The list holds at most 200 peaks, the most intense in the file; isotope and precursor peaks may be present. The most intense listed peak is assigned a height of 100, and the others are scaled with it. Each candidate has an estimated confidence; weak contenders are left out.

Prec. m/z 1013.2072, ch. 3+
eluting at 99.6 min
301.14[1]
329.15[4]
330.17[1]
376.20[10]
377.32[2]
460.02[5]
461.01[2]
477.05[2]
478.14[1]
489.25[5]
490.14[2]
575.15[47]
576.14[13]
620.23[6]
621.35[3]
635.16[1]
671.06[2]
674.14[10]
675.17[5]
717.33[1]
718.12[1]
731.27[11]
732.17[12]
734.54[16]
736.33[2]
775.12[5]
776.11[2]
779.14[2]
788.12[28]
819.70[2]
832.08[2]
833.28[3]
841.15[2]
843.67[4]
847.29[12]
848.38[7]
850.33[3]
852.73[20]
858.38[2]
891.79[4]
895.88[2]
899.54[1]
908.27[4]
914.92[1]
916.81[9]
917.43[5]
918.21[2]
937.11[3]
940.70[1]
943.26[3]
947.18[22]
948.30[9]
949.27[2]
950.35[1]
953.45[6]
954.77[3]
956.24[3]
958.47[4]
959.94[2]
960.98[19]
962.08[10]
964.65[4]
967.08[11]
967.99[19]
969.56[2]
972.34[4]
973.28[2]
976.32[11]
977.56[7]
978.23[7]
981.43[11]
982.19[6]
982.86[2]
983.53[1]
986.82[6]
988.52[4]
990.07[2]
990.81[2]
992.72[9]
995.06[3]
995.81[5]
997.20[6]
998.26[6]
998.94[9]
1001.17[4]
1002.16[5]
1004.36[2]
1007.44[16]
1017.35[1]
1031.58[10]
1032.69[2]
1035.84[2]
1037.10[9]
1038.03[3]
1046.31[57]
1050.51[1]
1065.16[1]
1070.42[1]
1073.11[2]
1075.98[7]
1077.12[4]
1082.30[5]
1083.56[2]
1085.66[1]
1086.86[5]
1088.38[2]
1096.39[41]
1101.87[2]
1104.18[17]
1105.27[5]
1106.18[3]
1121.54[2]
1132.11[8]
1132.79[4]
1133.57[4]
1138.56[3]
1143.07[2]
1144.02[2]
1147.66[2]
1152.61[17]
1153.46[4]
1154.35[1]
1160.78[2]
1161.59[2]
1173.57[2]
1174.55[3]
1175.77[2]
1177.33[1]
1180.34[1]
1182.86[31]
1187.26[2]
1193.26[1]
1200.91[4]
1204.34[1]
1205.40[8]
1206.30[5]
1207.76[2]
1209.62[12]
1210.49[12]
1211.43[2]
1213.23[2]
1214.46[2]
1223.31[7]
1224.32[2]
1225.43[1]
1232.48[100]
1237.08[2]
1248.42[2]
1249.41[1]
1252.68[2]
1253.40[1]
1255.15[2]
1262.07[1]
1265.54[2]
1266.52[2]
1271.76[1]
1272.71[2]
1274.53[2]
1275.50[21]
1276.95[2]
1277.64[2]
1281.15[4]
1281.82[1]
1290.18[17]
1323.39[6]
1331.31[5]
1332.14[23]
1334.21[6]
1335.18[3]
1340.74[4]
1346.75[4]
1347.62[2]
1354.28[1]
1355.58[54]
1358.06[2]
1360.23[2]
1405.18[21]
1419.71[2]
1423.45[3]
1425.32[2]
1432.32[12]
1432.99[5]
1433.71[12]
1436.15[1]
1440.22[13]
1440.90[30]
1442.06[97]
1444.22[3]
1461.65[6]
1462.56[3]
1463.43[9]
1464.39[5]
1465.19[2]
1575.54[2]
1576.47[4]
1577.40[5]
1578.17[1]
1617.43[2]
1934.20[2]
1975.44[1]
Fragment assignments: 376.20 [y1 +K[TMT6plex]] | 489.25 [y2 +L] | 620.23 [y3 +M] | 847.29 [y5 +IN] | 976.32 [y6 +E] | 1461.65 [y8 +K[TMT6plex]Q] | 731.27 [y8++] | 852.73 [y10++ +EI] | 916.81 [y11++ +E] | 981.43 [y12++ +E] | 1046.31 [y13++ +E] | 1132.11 [y15++ +GD] | 1182.86 [y16++ +T] | 1232.48 [y17++ +V] | 1355.58 [y19++ +MD] | 329.15 [b1 +[TMT6plex]-V] | 460.02 [b2 +M] | 575.15 [b3 +D] | 674.14 [b4 +V] | 775.12 [b5 +T] | 947.18 [b7 +GD] | 1205.40 [b9 +EE] | 1463.43 [b11 +EE] | 732.17 [b11++] | 1576.47 [b12 +I] | 967.99 [b13++ +K[TMT6plex]] | 1031.58 [b14++ +Q] | 1096.39 [b15++ +E] | 1152.61 [b16++ +I] | 1209.62 [b17++ +N] | 1275.50 [b18++ +M] | 1332.14 [b19++ +L] | 1037.10 [y13-H2O++] | 1007.44 [precursor-H2O+++] | 377.32 [y1 13C] | 461.01 [b2 13C] | 576.14 [b3 13C] | 621.35 [y3 13C] | 675.17 [b4 13C] | 776.11 [b5 13C] | 848.38 [y5 13C] | 948.30 [b7 13C] | 1206.30 [b9 13C] | 1462.56 [y8 13C] | 1464.39 [b11 13C]
ID: [TMT6plex]-VMDVTGDEEEEIK[TMT6plex]QEINMLK[TMT6plex]
Confidence: very high
Mods: a TMT 6/10/11-plex tag on the N-terminus, a TMT 6/10/11-plex tag on K13 and a TMT 6/10/11-plex tag on K20; Elemental formula: C122[13C]12H224N27[15N]3O44S2; Precursor mass error: +1.0 ppm; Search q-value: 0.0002; Organism: Mus musculus; Neutral mass: 3036.600 Da

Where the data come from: Organism: Mus musculus. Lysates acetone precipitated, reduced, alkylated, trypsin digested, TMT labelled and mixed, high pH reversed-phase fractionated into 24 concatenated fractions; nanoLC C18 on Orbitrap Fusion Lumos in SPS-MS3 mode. The digesting enzyme was trypsin. For these spectra the fragmentation method was CID. Fragment tolerance: 0.5 m/z.